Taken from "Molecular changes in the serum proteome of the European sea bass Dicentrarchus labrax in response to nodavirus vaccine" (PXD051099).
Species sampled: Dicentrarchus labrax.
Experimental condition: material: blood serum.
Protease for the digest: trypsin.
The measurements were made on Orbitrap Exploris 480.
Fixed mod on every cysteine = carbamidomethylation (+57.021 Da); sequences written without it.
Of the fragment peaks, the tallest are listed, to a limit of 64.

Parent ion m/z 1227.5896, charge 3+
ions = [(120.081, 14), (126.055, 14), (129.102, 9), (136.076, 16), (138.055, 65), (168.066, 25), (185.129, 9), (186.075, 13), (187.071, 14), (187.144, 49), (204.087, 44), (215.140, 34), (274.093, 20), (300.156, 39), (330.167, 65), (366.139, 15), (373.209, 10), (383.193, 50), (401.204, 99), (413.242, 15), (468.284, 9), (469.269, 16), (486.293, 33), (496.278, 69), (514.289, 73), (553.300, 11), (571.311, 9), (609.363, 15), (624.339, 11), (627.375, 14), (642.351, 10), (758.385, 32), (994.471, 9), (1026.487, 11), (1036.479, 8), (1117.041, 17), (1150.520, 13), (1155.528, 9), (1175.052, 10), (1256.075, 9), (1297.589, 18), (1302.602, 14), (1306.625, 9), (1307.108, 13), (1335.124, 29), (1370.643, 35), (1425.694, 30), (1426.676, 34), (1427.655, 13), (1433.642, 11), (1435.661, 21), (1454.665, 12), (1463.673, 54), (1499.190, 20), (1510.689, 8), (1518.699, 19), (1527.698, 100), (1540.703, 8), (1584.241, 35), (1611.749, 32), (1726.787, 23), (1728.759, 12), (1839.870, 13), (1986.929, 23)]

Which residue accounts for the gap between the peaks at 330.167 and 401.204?
Delta = 71.037; match: alanine (A) (residue mass 71.037).

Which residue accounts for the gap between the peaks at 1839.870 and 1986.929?
Peak-to-peak difference 147.059; matches phenylalanine (F), residue mass 147.068.

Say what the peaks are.
y5: 758.385
y7 +YD: 1036.479
y8 +N: 1150.520
y9 +F: 1297.589
y10 +K: 1425.694
y11 +D: 1540.703
y12 +A: 1611.749
y13 +D: 1726.787
y14 +I: 1839.870
y15 +F: 1986.929
y17^2+ +FV: 1117.041
y19^2+ +YD: 1256.075
y20^2+ +T: 1306.625
y21^2+ +G: 1335.124
y22^2+ +A: 1370.643
y24^2+ +GE: 1463.673
y25^2+ +A: 1499.190
y26^2+ +G: 1527.698
y27^2+ +I: 1584.241
b2 +TL: 215.140
b3 +D: 330.167
b4 +A: 401.204
b5 +L: 514.289
b6 +I: 627.375
y1-18: 129.102
y24-18^2+: 1454.665
y26-18^2+: 1518.699
b4-18: 383.193
b5-18: 496.278
b6-18: 609.363
a2: 187.144
a4: 373.209
a5: 486.293
internal AL: 185.129
internal DA: 187.071
internal LDA: 300.156
internal LDAL: 413.242
immonium F: 120.081
immonium Y: 136.076

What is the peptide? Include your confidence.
{"TLDALIGAGEAGTYDFVFIDADKFNYDRYYEK": "very strong"}